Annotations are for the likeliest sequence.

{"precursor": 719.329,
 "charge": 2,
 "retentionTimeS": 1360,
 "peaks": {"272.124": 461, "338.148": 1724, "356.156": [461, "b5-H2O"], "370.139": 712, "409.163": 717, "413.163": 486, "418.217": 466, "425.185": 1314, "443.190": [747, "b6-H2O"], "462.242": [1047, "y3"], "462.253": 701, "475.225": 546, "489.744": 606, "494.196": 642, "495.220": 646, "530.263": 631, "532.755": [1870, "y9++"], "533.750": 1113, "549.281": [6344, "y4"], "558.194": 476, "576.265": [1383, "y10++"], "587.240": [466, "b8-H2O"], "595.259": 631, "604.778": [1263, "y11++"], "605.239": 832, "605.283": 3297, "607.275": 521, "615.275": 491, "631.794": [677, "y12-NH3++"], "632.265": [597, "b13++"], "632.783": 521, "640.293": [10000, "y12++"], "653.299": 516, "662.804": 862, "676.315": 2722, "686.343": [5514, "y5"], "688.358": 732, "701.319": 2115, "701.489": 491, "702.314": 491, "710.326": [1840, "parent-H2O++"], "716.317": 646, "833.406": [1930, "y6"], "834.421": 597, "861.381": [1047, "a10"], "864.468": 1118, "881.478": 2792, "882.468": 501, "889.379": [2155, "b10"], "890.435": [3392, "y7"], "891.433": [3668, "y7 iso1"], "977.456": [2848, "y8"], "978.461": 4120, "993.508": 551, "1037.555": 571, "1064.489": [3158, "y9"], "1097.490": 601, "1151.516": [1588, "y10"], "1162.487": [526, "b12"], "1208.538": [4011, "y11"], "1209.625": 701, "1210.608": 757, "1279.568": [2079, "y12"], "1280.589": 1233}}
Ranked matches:
1. SAAGSSSGFHSWTR	99%
Calculated monoisotopic mass: 1436.6433 Da | Explained intensity: 60% | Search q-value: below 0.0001 | From protein: Neurofilament heavy polypeptide (NEFH, P12036) | Organism: Homo sapiens | Stretches of unproven order: S1-A2

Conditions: The biological material was derived from Homo sapiens. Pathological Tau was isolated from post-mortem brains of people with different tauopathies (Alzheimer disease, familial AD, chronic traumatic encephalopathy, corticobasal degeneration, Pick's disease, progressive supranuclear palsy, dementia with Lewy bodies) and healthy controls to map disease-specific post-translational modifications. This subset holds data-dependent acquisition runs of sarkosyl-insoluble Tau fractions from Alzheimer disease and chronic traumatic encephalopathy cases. Sample details: material: cerebral cortex; clinical group: Alzheimer disease; extract: sarkosyl-insoluble fraction. Digest: trypsin. Spectra from timsTOF Pro.